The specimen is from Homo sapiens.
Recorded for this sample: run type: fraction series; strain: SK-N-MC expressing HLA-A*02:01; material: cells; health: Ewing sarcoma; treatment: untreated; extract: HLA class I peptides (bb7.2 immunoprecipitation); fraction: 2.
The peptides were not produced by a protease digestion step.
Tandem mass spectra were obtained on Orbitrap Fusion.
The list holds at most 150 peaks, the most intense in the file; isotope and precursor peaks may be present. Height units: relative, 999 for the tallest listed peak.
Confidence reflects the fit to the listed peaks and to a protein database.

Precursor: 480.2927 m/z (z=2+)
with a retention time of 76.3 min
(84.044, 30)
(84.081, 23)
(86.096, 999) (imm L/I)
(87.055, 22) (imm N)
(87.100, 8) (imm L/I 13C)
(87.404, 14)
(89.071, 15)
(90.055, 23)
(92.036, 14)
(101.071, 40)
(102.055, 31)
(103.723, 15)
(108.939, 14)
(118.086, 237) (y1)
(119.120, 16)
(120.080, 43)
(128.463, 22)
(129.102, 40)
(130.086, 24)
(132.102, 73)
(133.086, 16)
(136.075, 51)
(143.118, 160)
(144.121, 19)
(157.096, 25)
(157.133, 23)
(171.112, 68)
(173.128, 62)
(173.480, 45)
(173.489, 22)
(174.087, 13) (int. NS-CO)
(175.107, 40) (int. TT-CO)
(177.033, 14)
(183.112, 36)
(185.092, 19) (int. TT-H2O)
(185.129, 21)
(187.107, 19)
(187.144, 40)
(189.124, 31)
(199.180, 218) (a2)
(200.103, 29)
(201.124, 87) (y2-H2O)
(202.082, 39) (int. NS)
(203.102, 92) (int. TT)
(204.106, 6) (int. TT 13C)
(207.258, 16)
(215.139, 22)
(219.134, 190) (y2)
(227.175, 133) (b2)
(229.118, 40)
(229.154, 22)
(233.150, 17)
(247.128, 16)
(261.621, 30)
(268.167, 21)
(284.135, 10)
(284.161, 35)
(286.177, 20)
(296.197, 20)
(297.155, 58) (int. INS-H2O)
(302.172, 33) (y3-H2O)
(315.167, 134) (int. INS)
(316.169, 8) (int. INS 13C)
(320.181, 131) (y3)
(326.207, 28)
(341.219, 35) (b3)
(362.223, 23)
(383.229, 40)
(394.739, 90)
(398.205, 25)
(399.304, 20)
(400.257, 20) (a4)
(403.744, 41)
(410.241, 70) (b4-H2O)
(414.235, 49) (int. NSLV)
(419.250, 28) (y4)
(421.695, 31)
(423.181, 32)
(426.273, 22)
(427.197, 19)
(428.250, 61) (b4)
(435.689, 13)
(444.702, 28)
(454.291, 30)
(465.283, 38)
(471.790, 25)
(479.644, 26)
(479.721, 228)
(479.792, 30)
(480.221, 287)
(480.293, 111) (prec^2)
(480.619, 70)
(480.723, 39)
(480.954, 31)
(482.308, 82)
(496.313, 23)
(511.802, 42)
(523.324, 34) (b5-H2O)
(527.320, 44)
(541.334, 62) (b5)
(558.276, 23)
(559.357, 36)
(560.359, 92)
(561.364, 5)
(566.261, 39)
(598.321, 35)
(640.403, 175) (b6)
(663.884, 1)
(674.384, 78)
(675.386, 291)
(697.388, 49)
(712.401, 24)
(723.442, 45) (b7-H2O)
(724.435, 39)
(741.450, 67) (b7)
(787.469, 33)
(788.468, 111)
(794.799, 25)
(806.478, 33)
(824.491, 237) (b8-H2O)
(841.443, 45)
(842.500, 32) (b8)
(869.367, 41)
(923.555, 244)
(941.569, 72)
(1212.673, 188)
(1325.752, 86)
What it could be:
#1 IINSLVTTV | firm, 99%
Formula: C43H78N10O14 | Theoretical neutral mass: 958.5699 Da | Explained intensity: 44% | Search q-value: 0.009 | Protein: Chemokine-like factor (CKLF, Q9UBR5) | Protein positions: 81-89 | Taxon: Homo sapiens | Measured neutral mass: 958.571 Da | Residues the ladder does not order: none